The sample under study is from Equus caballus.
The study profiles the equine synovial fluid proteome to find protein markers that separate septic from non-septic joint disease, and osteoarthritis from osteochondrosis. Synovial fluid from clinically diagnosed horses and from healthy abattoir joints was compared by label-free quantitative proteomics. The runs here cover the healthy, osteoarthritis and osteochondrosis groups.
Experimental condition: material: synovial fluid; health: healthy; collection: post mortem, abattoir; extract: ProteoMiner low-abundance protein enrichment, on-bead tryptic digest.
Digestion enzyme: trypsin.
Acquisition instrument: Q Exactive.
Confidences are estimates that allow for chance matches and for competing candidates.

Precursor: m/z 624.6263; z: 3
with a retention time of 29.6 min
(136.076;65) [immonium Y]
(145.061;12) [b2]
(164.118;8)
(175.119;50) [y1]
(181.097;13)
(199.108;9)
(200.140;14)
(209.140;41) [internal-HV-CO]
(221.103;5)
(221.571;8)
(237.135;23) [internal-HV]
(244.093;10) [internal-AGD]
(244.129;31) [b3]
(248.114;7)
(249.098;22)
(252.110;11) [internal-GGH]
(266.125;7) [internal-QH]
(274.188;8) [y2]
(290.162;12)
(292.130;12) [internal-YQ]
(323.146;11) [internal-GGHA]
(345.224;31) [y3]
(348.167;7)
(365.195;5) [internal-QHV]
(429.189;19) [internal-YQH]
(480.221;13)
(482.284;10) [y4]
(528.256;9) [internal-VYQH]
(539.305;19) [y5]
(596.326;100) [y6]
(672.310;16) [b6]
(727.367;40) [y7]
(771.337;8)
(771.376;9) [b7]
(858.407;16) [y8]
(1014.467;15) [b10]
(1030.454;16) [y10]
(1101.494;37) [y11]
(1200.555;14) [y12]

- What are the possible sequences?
  SGVYQHVAGDMMGGHAVR
How sure: 0.99

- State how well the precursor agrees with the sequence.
  The m/z should be 624.6262 in theory, so the error is +0.2 ppm.

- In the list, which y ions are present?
  y1, y2, y3, y4, y5, y6, y7, y8, y10, y11 and y12.

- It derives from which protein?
  Cathepsin B (CTSB, A0A3Q2LB56), residues 309 to 326 (shared; other genes: 1).